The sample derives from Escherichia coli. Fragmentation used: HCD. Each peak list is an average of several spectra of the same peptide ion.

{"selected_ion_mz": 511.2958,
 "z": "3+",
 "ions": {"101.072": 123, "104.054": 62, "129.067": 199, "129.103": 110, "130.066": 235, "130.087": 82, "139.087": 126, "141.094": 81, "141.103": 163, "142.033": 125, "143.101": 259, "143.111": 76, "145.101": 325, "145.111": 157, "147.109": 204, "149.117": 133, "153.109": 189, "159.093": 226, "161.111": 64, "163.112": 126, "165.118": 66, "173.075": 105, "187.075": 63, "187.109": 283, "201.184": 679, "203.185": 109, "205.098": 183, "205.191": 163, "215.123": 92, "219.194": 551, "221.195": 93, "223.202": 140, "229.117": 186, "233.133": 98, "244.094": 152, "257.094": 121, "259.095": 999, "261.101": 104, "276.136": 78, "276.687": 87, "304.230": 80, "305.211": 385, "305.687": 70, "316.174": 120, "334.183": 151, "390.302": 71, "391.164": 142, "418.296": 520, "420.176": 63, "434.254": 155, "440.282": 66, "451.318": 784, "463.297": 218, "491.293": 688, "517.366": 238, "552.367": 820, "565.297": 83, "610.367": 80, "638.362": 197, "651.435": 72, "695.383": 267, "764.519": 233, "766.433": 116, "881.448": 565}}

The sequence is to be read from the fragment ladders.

Precursor: m/z 511.2958; charge: 3+; neutral mass: 1530.866 Da.

y series, read from the C-terminus, beginning at water plus a proton (19.018):
y1 451.318: +432.300 = K(+304.21)
y2 552.367: +101.049 = T
y3 651.435: +99.068 = V
Interval from the last y ion to the full peptide (MH+): 880.44 = a gap, left open

b ions: N-terminus first, starting mass one proton (1.007):
b1 491.293: +490.286 = W with the terminal +304.21
b2 638.362: +147.069 = F
b3 695.383: +57.021 = G
b(n) 881.448: +186.065 = tentatively W, or A + D, or E + G, order unknown
How far from the last b ion to MH+ minus water? 632.41 = a gap, left open

So far the sequence reads (+304.21)-WFG<gap 186.065>VTK(+304.21), with masses in place of the unread parts.

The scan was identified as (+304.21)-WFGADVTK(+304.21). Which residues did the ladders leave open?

186.065: AD, 186.064 by calculation
Whole peptide: calculated 1530.866 Da, measured 1530.866.

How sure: 99%
Assigned peaks: 159.093 is immonium W, 244.094 is int(GAD), 276.136 is int(FGA), 276.687 is y2^2, 305.211 is intact tag, 391.164 is int(FGAD), 451.318 is y1, 463.297 is a1, 491.293 is b1, 552.367 is y2, 610.367 is a2, 638.362 is b2, 651.435 is y3, 695.383 is b3, 766.433 is precursor^2, 881.448 is b5